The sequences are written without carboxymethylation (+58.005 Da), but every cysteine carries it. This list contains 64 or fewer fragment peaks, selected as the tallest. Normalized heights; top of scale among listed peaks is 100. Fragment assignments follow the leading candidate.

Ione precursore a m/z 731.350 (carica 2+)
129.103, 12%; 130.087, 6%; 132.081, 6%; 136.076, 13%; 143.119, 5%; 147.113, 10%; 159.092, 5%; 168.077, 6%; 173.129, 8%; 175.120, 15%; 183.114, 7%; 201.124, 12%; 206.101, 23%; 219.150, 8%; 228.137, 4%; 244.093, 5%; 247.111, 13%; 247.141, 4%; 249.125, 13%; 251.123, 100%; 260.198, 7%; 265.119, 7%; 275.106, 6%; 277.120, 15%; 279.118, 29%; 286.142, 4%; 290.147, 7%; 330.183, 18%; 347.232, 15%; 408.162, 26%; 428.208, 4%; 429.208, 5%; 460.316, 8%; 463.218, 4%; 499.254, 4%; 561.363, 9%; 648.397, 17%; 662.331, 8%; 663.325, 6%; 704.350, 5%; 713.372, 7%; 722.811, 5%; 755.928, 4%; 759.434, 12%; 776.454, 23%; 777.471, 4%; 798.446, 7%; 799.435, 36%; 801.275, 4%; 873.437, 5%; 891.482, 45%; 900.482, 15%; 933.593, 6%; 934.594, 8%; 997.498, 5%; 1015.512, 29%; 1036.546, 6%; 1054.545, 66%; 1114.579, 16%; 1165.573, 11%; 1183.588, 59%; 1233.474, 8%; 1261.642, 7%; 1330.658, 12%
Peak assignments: 147.113 [y1 +K], 260.198 [y2 +L], 347.232 [y3 +S], 460.316 [y4 +L], 561.363 [y5 +T], 648.397 [y6 +S], 776.454 [y7 +Q], 891.482 [y8 +D], 1054.545 [y9 +Y], 1183.588 [y10 +E], 1330.658 [y11 +F], 279.118 [b2 +MF], 408.162 [b3 +E], 129.103 [y1-18], 130.087 [y1-17], 759.434 [y7-17], 1165.573 [y10-18], 251.123 [a2], 173.129 [internal LS-28], 183.114 [internal LS-18], 201.124 [internal LS], 244.093 [internal DQ], 249.125 [internal FE-28], 277.120 [internal FE], 136.076 [Y immonium]
Rank 1: MFEYDQSTLSLK
How sure: high
Mods: none
Molecular formula: C65H100N14O22S
Calculated mass: 1460.6857 Da
Explained intensity: 61%
Bonds covered: 11 of 11

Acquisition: The analysed material came from Sus scrofa. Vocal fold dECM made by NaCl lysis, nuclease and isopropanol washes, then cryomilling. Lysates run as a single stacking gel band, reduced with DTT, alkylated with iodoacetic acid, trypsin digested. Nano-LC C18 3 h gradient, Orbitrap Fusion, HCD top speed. The sample: material: vocal fold; treatment: decellularized. The digest was prepared with trypsin. Instrument: Orbitrap Fusion.